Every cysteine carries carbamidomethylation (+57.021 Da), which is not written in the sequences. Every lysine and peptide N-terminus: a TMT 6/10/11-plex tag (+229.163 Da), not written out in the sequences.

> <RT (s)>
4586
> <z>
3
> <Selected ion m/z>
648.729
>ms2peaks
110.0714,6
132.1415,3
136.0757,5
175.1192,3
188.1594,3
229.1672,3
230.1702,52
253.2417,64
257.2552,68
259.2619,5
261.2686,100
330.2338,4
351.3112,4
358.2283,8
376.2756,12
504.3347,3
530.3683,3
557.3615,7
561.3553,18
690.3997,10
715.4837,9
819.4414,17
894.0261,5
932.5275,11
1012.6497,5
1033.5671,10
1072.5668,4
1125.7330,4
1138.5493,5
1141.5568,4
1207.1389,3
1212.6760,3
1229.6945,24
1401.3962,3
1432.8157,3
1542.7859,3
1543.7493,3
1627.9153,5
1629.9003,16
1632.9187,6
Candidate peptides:
#1 QKPVTLEEGQK 99%
Modified residues: only the fixed ones | Elemental formula: C78[13C]12H153N18[15N]3O25 | Theoretical neutral mass: 1943.1660 Da | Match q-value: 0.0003 | Measured neutral mass: 1943.165 Da | Order taken from the database: P3-V4
Interpreted peaks:
230.17: whole tag
330.23: a1+
358.23: b1+
376.28: y1+
504.33: y2+
561.36: y3+
690.40: y4+
715.48: b2+
819.44: y5+
932.53: y6+
1012.65: b5+
1033.57: y7+
1125.73: b6+
1212.68: y9-NH3+
1229.69: y9+

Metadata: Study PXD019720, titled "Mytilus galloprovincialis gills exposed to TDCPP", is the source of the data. Species of origin: Mytilus galloprovincialis. Conditions of this sample: run type: fraction series; material: gills; mixed conditions: control, solvent control (acetone) and TDCPP 10 µg/L at 7 and 28 days; extract: high pH reversed-phase peptide fraction; fraction: fraction 5. Proteins were digested with trypsin. The peptides were measured on LTQ Orbitrap Elite.